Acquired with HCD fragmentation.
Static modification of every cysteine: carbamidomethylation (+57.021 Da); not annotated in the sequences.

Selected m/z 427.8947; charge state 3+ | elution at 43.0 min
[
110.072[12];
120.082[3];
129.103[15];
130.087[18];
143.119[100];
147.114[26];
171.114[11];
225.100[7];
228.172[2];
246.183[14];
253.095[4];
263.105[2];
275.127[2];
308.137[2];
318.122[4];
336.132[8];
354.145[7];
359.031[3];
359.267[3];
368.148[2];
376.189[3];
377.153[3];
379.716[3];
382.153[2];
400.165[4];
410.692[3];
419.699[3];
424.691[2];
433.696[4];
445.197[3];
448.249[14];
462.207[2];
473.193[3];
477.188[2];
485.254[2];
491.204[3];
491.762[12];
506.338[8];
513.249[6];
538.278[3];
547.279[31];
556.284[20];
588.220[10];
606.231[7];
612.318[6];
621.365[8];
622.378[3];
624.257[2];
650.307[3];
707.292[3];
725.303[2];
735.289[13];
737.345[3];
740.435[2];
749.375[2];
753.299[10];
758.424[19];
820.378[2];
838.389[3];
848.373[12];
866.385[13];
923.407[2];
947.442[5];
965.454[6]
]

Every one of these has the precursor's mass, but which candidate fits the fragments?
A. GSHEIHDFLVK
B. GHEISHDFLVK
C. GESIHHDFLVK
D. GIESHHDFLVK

Choose D, GIESHHDFLVK. Matched b and y ions by option: 9 for A, 9 for B, 10 for C and 13 for D.

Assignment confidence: near certain, 99%
Peak labels:
H immonium	110.072
F immonium	120.082
y1-H2O	129.103
y1-NH3	130.087
a2	143.119
y1	147.114
b2	171.114
SH internal	225.100
y2-H2O	228.172
y2	246.183
HD internal	253.095
DF internal	263.105
HH internal	275.127
ESH-H2O internal	336.132
ESH internal	354.145
y3	359.267
DFL internal	376.189
y6^2	379.716
HDF internal	400.165
y7^2	448.249
b8^2	462.207
SHHD internal	477.188
ESHH internal	491.204
y8^2	491.762
y4	506.338
HDFL internal	513.249
y9-H2O^2	547.279
y9^2	556.284
y5	621.365
y6	758.424
b8	923.407